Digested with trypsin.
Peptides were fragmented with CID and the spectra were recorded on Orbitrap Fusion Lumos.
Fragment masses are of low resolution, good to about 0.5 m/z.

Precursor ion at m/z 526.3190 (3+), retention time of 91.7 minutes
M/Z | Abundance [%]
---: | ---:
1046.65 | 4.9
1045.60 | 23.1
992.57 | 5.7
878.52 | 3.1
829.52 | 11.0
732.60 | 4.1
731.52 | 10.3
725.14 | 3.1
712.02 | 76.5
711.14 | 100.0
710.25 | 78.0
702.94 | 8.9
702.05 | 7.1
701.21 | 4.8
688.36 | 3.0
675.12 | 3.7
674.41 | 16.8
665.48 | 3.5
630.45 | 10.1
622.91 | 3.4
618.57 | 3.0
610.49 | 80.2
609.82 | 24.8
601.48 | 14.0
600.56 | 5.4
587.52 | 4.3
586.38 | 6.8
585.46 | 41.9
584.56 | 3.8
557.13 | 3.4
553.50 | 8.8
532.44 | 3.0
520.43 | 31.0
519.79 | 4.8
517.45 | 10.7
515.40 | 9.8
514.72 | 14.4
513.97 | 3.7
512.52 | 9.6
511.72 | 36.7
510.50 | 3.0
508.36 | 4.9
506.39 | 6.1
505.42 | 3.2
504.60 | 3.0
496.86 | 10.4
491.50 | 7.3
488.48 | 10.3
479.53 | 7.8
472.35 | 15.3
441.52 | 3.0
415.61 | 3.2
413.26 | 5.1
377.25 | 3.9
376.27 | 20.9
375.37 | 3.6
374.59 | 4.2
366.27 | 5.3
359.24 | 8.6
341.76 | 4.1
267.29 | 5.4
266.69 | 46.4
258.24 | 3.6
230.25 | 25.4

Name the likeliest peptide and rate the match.
[+229.1629]-EILPFTDRK[+229.1629]
ID confidence: almost certain, 99%

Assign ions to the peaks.
266.69: y2++, 341.76: b4++, 359.24: b1, 376.27: y1, 377.25: y1 M+1, 472.35: b2, 496.86: y6++, 515.40: y2-NH3, 520.43: parent-H2O+++, 532.44: y2, 553.50: y7++, 585.46: b3, 586.38: b3 M+1, 601.48: b8++, 609.82: y8++, 630.45: y3-NH3, 829.52: b5, 878.52: y5-NH3, 992.57: y6, 1045.60: b7, 1046.65: b7 M+1

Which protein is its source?
General transcription factor 3C polypeptide 4 (GTF3C4, Q9UKN8), residues 752 to 760.

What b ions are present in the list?
b1, b2, b3, b4, b5, b7 and b8.